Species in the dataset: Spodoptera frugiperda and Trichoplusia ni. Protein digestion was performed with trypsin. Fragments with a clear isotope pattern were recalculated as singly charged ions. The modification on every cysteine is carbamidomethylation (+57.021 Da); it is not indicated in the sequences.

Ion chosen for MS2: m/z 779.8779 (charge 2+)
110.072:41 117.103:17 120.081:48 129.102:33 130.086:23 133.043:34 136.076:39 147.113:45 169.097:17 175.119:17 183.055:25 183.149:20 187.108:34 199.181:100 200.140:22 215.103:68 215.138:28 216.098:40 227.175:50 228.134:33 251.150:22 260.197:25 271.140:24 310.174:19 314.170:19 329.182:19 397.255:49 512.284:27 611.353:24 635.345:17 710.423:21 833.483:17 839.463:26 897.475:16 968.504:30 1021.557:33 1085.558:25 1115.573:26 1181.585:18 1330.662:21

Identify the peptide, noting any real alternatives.
VDVCSTYVDM(ox)LLK
Confidence in the match: 0.99

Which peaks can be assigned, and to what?
m/z 147.113: y1
m/z 260.197: y2
m/z 635.345: y5
m/z 897.475: y7
m/z 1085.558: y9
m/z 215.103: b2
m/z 314.170: b3
m/z 129.102: y1-H2O
m/z 130.086: y1-NH3
m/z 833.483: y7-CH4SO
m/z 1021.557: y9-CH4SO
m/z 1181.585: y10-CH4SO
m/z 187.108: a2
m/z 133.043: C(cam) immonium
m/z 136.076: Y immonium

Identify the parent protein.
rRNA biogenesis protein RRP5 (LOC118275397, A0A9R0EQE5, Spodoptera frugiperda), residues 1176 to 1188; it is shared, with other genes numbering 1.

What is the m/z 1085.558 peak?
The ion y9 accounts for m/z 1085.558: the last 9 residues (STYVDMLLK), charge 1+.